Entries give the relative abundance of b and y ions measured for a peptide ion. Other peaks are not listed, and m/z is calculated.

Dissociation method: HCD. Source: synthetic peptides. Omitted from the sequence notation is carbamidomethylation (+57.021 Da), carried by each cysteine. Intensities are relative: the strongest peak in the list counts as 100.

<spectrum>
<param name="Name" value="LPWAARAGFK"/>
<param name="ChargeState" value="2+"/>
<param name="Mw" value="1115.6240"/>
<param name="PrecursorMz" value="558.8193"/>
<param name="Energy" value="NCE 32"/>
<mzs>147.11 211.14 294.18 351.20 397.22 422.24 453.75 468.26 485.77 502.28 578.34 649.38 720.42 823.46 906.49 970.53 1003.55</mzs>
<intensities>9.2 9.9 1.2 1.3 2.4 1.9 14.1 2.0 0.7 100.0 1.8 9.6 27.5 0.8 35.6 2.1 6.9</intensities>
<label>"y1" "b2" "y2" "y3" "b3" "y4" "y8(2+)" "b4" "b9(2+)" "y9(2+)" "y5" "y6" "y7" "b8" "y8" "b9" "y9"</label>
</spectrum>

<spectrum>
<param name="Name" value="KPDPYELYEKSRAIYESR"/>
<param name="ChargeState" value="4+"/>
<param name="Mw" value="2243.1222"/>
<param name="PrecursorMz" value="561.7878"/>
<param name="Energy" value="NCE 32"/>
<mzs>175.12 226.15 262.15 277.63 341.18 365.67 370.54 391.19 413.55 422.22 438.23 467.91 491.26 505.60 554.26 555.31 564.30 601.30 602.97 619.83 635.32 673.67 701.36 706.02 730.34 738.38 757.90 822.42 843.42 903.95 952.48 1006.49 1009.99 1135.53</mzs>
<intensities>9.1 9.0 34.9 1.3 13.7 3.8 3.1 3.4 2.1 1.6 5.9 26.2 17.9 22.3 7.7 45.3 1.7 17.5 2.9 79.9 77.5 14.7 100.0 37.0 44.8 3.5 40.3 33.7 24.7 19.9 42.6 3.8 9.0 1.4</intensities>
<label>"y1" "b2" "y2" "y4(2+)" "b3" "b6(2+)" "y9(3+)" "y3" "y10(3+)" "b7(2+)" "b4" "y11(3+)" "y8(2+)" "y12(3+)" "y4" "y9(2+)" "b14(3+)" "b5" "y14(3+)" "y10(2+)" "y15(3+)" "y16(3+)" "y11(2+)" "y17(3+)" "b6" "y6" "y12(2+)" "y13(2+)" "b7" "y14(2+)" "y15(2+)" "b8" "y16(2+)" "b9"</label>
</spectrum>

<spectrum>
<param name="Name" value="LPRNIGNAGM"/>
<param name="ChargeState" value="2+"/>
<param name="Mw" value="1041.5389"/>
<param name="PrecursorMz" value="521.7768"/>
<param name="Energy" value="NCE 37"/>
<mzs>150.06 207.08 278.12 383.22 418.74 481.29 594.37 651.39 765.44 832.41 836.47 893.50 929.46</mzs>
<intensities>92.6 60.0 6.4 13.8 6.6 16.6 8.1 41.2 100.0 15.5 21.7 30.6 24.7</intensities>
<label>"y1" "y2" "y3" "b7(2+)" "b8(2+)" "b4" "b5" "b6" "b7" "y8" "b8" "b9" "y9"</label>
</spectrum>

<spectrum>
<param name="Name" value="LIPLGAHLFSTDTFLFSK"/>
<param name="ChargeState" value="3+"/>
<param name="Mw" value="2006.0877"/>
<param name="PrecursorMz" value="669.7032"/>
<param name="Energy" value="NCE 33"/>
<mzs>147.11 227.18 234.14 321.19 324.23 371.71 381.21 494.30 641.37 721.87 742.41 757.39 757.41 785.90 842.44 857.44 890.97 958.49 1045.52 1192.59 1305.67 1442.73</mzs>
<intensities>14.9 40.3 39.7 1.9 1.8 1.9 42.6 21.5 14.0 14.1 19.7 2.9 2.9 31.4 25.0 14.6 100.0 15.2 37.4 36.4 14.6 5.2</intensities>
<label>"y1" "b2" "y2" "y5(2+)" "b3" "y6(2+)" "y3" "y4" "y5" "y12(2+)" "y6" "y13(2+)" "b14(2+)" "y14(2+)" "y15(2+)" "y7" "y16(2+)" "y8" "y9" "y10" "y11" "y12"</label>
</spectrum>

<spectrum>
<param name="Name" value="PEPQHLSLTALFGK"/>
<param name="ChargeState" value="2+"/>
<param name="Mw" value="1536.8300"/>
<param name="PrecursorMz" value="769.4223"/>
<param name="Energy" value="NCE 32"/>
<mzs>147.11 204.13 227.10 351.20 452.21 464.29 502.26 535.32 537.78 543.82 589.27 594.32 607.85 636.37 656.37 702.36 720.90 749.46 789.39 836.49 902.47 949.57 1003.52 1074.56 1086.63 1187.64 1214.69 1311.74 1334.71</mzs>
<intensities>14.2 35.3 26.6 40.7 2.8 10.8 4.3 7.3 7.5 33.6 7.5 2.8 4.2 11.2 100.0 6.9 2.6 5.3 2.1 28.2 4.1 21.4 3.2 9.0 22.8 7.1 3.0 10.3 2.7</intensities>
<label>"y1" "y2" "b2" "y3" "b4" "y4" "b9(2+)" "y5" "b10(2+)" "y10(2+)" "b5" "b11(2+)" "y11(2+)" "y6" "y12(2+)" "b6" "y13(2+)" "y7" "b7" "y8" "b8" "y9" "b9" "b10" "y10" "b11" "y11" "y12" "b12"</label>
</spectrum>

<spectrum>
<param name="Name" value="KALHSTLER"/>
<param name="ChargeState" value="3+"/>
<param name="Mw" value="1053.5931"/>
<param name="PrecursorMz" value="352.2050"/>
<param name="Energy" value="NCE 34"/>
<mzs>175.12 200.14 209.13 225.64 259.65 269.16 304.16 313.22 371.70 417.25 428.24 450.28 463.76 518.29 605.33 742.38</mzs>
<intensities>100.0 2.1 1.6 7.8 1.3 2.0 24.7 5.0 59.4 63.4 6.2 6.0 5.7 31.4 62.2 11.9</intensities>
<label>"y1" "b2" "y3(2+)" "b4(2+)" "y4(2+)" "b5(2+)" "y2" "b3" "y6(2+)" "y3" "y7(2+)" "b4" "y8(2+)" "y4" "y5" "y6"</label>
</spectrum>

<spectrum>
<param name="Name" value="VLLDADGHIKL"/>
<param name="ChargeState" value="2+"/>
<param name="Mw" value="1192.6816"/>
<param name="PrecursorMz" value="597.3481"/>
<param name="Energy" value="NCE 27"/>
<mzs>132.10 213.16 326.24 491.27 547.81 868.45 981.54 1094.62</mzs>
<intensities>20.4 83.1 22.6 21.6 5.4 61.9 100.0 14.4</intensities>
<label>"y1" "b2" "b3" "y9(2+)" "y10(2+)" "y8" "y9" "y10"</label>
</spectrum>

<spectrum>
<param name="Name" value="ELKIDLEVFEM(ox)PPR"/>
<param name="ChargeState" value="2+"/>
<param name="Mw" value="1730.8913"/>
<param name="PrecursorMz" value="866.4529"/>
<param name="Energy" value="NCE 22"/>
<mzs>175.12 243.13 369.22 371.23 484.31 516.26 599.34 645.30 712.42 745.39 792.37 801.93 841.47 891.44 940.53 1020.48 1087.60 1133.57 1216.65 1248.59 1361.68 1363.68</mzs>
<intensities>5.8 4.1 100.0 31.0 67.9 41.2 41.3 40.2 32.3 94.3 91.6 60.3 31.5 59.3 38.4 61.0 16.1 32.2 16.9 72.5 45.0 37.7</intensities>
<label>"y1" "b2" "y3" "b3" "b4" "y4" "b5" "y5" "b6" "y12(2+)" "y6" "y13(2+)" "b7" "y7" "b8" "y8" "b9" "y9" "b10" "y10" "y11" "b11"</label>
</spectrum>

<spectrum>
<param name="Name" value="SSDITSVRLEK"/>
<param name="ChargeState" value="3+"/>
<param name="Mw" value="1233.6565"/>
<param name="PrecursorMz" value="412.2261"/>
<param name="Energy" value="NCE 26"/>
<mzs>147.11 175.07 276.16 290.10 366.22 389.24 403.18 416.75 473.29 530.80 544.78 545.34 574.32 644.41 731.44 832.49 945.57</mzs>
<intensities>8.3 26.0 1.4 8.1 6.2 1.4 0.4 49.9 39.9 100.0 0.3 3.9 52.0 5.6 20.5 38.5 1.5</intensities>
<label>"y1" "b2" "y2" "b3" "y6(2+)" "y3" "b4" "y7(2+)" "y8(2+)" "y9(2+)" "b10(2+)" "y4" "y10(2+)" "y5" "y6" "y7" "y8"</label>
</spectrum>

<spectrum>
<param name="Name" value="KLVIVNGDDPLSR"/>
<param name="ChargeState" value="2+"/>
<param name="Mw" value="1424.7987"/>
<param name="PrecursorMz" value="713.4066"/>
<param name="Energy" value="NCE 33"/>
<mzs>175.12 242.19 341.25 454.34 472.29 553.41 587.31 759.36 873.41 954.53 972.47 1085.56 1184.63 1297.71</mzs>
<intensities>21.1 6.3 13.5 11.1 100.0 7.6 12.8 16.7 34.2 11.8 39.7 35.4 23.5 10.0</intensities>
<label>"y1" "b2" "b3" "b4" "y4" "b5" "y5" "y7" "y8" "b9" "y9" "y10" "y11" "y12"</label>
</spectrum>